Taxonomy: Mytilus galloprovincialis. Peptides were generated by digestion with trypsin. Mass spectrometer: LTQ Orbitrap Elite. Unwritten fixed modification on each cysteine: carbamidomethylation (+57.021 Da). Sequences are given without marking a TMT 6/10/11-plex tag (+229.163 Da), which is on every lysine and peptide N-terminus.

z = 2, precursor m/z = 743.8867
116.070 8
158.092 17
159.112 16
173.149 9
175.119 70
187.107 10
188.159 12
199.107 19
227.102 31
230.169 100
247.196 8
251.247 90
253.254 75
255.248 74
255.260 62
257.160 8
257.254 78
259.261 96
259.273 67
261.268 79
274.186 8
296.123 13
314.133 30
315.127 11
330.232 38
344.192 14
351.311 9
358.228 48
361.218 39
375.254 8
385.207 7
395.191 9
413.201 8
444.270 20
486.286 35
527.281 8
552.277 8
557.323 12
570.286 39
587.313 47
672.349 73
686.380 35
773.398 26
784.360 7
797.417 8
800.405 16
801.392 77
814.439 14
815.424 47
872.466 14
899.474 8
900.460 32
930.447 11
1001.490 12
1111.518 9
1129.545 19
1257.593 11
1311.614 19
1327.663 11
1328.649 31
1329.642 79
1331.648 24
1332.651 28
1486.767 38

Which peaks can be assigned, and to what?
y1-NH3	158.092
y1	175.119
whole tag	230.169
y2-NH3	257.160
y2	274.186
internal PES-H2O	296.123
internal PES	314.133
internal QAD	315.127
a1	330.232
y3-NH3	344.192
b1	358.228
y3	361.218
internal VPES	413.201
b2	486.286
b3	557.323
y5-NH3	570.286
y5	587.313
b4	672.349
y6	686.380
a5	773.398
b5-NH3	784.360
y7-H2O	797.417
b5	801.392
y7	815.424
a6	872.466
b6	900.460
y8	930.447
y9	1001.490
y10	1129.545
p	1486.767

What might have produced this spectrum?
QQADQ[Deamidated]VPESVR, 99%